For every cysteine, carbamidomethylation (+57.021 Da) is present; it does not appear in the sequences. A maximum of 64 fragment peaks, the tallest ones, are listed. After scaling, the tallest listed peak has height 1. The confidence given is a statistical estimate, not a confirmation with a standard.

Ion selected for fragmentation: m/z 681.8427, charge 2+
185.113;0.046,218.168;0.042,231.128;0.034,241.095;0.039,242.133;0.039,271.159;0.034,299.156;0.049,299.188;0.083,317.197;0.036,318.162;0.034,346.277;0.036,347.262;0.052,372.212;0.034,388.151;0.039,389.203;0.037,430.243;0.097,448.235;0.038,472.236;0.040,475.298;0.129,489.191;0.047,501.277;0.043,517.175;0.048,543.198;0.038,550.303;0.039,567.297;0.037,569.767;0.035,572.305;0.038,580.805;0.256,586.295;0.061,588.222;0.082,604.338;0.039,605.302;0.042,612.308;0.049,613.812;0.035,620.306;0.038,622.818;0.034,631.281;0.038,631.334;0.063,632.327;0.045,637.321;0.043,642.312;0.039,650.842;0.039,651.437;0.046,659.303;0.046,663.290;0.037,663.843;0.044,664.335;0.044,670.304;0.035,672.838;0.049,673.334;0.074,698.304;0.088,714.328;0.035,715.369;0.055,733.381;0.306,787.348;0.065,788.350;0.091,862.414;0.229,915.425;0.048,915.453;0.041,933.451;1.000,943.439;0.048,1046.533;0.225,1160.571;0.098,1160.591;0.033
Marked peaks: 475.298 is y4, 604.338 is y5 +E, 733.381 is y6 +E, 862.414 is y7 +E, 933.451 is y8 +A, 1046.533 is y9 +L, 1160.571 is y10 +N, 580.805 is y10(2+), 501.277 is b5, 715.369 is y6-H2O, 915.453 is y8-H2O, 622.818 is y11-NH3(2+), 612.308 is b6-H2O, 672.838 is parent-H2O(2+), 673.334 is parent-NH3(2+)
Potential peptides:
  TTNLAEEEEKAK: firm
PTMs: none; Molecular formula: C56H95N15O24; Theoretical neutral mass: 1361.6674 Da; Share of listed intensity explained: 54%; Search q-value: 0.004; From protein: Myosin-11 (Myh11, O08638); Termini: one end was not made by the enzyme

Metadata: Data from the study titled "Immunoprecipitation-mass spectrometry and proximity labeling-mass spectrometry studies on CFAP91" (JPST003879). Species of origin: Mus musculus. Sample details: method: nanoLC-MS/MS, timsTOF Pro. The sample was digested using trypsin.